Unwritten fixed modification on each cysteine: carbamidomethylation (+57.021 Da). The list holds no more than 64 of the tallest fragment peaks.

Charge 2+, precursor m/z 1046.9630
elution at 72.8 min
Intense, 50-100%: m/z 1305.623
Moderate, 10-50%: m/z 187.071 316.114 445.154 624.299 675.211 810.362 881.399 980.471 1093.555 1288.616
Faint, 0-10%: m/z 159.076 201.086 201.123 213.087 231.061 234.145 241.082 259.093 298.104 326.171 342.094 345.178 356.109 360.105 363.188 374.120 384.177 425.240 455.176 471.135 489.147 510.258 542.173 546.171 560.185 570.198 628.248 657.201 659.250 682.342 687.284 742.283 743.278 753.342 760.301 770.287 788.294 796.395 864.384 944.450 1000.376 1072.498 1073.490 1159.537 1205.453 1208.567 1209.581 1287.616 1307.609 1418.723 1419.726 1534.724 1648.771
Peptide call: DAEEDDIPDLVAGENFESK [confident, 99%]
Mods: none
Mass error: -0.3 ppm
Backbone bonds with an ion: 16 of 18
Neutral mass: 2091.911 Da
Marked peaks: 159.076 is a2 | 187.071 is b2 | 201.086 is internal AE | 213.087 is internal PD | 231.061 is internal DD | 234.145 is y2 | 241.082 is internal EE-H2O | 259.093 is internal EE | 298.104 is b3-H2O | 316.114 is b3 | 326.171 is internal DIP | 342.094 is internal EDD-H2O | 345.178 is y3-H2O | 356.109 is internal EED-H2O | 360.105 is internal EDD | 363.188 is y3 | 374.120 is internal EED | 425.240 is internal PDLV | 445.154 is b4 | 489.147 is internal EEDD | 510.258 is y4 | 542.173 is b5-H2O | 560.185 is b5 | 624.299 is y5 | 657.201 is b6-H2O | 675.211 is b6 | 753.342 is y6 | 760.301 is a7 | 770.287 is b7-H2O | 788.294 is b7 | 810.362 is y7 | 864.384 is y8-NH3 | 881.399 is y8 | 980.471 is y9 | 1000.376 is b9 | 1093.555 is y10 | 1208.567 is y11 | 1209.581 is y11 isotope | 1287.616 is y12-H2O | 1288.616 is y12-NH3 | 1305.623 is y12 | 1418.723 is y13 | 1419.726 is y13 isotope | 1648.771 is y15

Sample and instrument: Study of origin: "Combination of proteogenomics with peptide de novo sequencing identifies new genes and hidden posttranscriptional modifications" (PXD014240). In terms of species, the sample is from Sordaria macrospora. Recorded for this sample: strain: R19027 (wild type); genotype: wild type; genome: PRJNA391581; material: mycelium; time: 7 days; medium: BMM liquid medium; method: trypsin digestion, pH 8. Protease used: trypsin.